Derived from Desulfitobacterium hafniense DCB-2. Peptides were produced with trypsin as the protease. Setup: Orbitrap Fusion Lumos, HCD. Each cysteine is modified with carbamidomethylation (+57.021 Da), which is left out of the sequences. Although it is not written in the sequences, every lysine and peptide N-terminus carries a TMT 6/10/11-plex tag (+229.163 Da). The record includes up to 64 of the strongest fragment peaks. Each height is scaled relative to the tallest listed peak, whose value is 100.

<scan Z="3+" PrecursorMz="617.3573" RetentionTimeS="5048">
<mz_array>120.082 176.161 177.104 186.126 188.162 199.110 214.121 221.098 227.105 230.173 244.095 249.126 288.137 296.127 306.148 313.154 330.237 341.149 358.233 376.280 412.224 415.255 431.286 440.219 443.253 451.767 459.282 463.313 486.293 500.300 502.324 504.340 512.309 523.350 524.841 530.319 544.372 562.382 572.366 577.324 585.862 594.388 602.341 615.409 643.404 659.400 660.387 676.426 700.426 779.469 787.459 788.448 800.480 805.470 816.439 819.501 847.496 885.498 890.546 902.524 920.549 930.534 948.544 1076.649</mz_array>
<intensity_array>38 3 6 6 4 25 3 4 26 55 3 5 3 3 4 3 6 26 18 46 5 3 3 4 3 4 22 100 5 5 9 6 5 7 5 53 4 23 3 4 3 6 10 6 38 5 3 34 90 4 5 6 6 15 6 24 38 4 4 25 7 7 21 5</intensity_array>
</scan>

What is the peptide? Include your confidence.
1. QTALGFTPENVSK, firm

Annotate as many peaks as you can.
{"376.280": "y1", "463.313": "y2", "562.382": "y3", "676.426": "y4", "805.470": "y5", "902.524": "y6", "451.767": "y6^2+", "358.233": "b1", "459.282": "b2", "530.319": "b3", "643.404": "b4", "700.426": "b5", "847.496": "b6", "948.544": "b7", "544.372": "y3-18", "659.400": "y4-17", "787.459": "y5-18", "788.448": "y5-17", "885.498": "y6-17", "443.253": "y6-17^2+", "512.309": "b3-18", "930.534": "b7-18", "330.237": "a1", "431.286": "a2", "502.324": "a3", "615.409": "a4", "819.501": "a6", "920.549": "a7", "186.126": "internal-NV-28", "199.110": "internal-TP", "214.121": "internal-NV", "227.105": "internal-PE", "244.095": "internal-EN", "249.126": "internal-FT", "288.137": "internal-GFT-18", "306.148": "internal-GFT", "341.149": "internal-PEN", "440.219": "internal-PENV", "120.082": "F immonium", "230.173": "tag ion"}
Likely co-fragmented peptide: VGSEVVNSAGQAFK, 3+, precursor 617.69. Ions: y2 523.350, y3 594.388, b4 602.341, y5 779.469, b6 800.480